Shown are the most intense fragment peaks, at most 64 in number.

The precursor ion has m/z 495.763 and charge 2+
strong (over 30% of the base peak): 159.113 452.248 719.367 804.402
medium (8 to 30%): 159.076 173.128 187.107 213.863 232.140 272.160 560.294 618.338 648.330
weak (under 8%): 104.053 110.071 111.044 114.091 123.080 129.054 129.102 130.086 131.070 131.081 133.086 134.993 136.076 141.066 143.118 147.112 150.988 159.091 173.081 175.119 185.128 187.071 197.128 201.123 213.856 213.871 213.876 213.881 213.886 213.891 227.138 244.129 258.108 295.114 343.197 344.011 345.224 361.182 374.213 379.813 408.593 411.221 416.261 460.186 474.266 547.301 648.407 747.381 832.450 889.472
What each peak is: y1 +R = 175.12; y2 +G = 232.14; y3 +E = 361.18; y4 +L = 474.27; y6 +SS = 648.33; y7 +A = 719.37; y8 +L = 832.45; y9 +G = 889.47; b2 +TG = 159.08; b3 +L = 272.16; b4 +A = 343.20; b2-H2O = 141.07; a2 = 131.08
First choice: TGLASSLEGR (0.99)
PTMs: none; Calculated mass: 989.5142 Da; Share of listed intensity explained: 20%; Cleavages seen: 8 of 9; Taxon: Synechocystis sp.; Neutral mass: 989.511 Da

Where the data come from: The sample was sourced from Synechocystis sp. PCC 6803. Recorded for this sample: strain: PCC 6803 wild type; material: cells; genotype: wild type carrying rhamnose-inducible FLAG-tagged protein plasmid; medium: CD medium, high-density cultivation; time: 24 h after rhamnose induction; extract: anti-FLAG co-immunoprecipitation eluate. Peptides were produced with trypsin as the protease. Recorded on Q Exactive HF. Multiply charged fragments may be listed at their singly charged m/z, since the data were charge-deconvoluted.